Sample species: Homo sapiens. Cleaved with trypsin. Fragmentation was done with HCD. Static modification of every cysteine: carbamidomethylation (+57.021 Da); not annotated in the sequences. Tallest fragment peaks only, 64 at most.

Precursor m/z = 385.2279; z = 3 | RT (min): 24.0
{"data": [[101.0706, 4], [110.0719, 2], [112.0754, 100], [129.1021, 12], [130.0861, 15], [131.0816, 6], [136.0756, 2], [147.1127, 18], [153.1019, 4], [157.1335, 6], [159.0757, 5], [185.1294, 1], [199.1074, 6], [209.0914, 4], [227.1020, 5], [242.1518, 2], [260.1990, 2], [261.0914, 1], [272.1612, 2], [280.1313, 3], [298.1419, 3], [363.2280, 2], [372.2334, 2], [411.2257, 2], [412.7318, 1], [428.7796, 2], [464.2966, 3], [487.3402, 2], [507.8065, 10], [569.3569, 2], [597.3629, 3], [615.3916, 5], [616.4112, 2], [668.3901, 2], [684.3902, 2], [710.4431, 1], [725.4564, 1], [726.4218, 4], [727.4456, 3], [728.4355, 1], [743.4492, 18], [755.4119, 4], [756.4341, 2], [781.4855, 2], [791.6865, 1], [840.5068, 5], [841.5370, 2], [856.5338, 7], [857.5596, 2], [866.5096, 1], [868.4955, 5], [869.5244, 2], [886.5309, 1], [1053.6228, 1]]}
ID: (ac)-PSAIQQRAIK - almost certain, 99%
Mods: acetylation on the N-terminus | Elemental formula: C50H88N16O15 | Explained intensity: 81% | Bond coverage: 8 of 9 | Organism: Homo sapiens
Assignments: 101.0706 [Q immonium]; 112.0754 [a(1)]; 129.1021 [y(1)-H2O]; 130.0861 [y(1)-NH3]; 131.0816 [internal-SA-CO]; 147.1127 [y(1)]; 157.1335 [internal-AI-CO]; 159.0757 [internal-SA]; 185.1294 [internal-AI]; 199.1074 [a(2)]; 209.0914 [b(2)-H2O]; 227.1020 [b(2)]; 242.1518 [internal-IQ]; 260.1990 [y(2)]; 272.1612 [internal-SAI]; 280.1313 [b(3)-H2O]; 298.1419 [b(3)]; 372.2334 [y(6) 2+]; 411.2257 [b(4)]; 428.7796 [y(7) 2+]; 464.2966 [y(8) 2+]; 487.3402 [y(4)]; 507.8065 [y(9) 2+]; 615.3916 [y(5)]; 726.4218 [y(6)-NH3]; 743.4492 [y(6)]; 856.5338 [y(7)]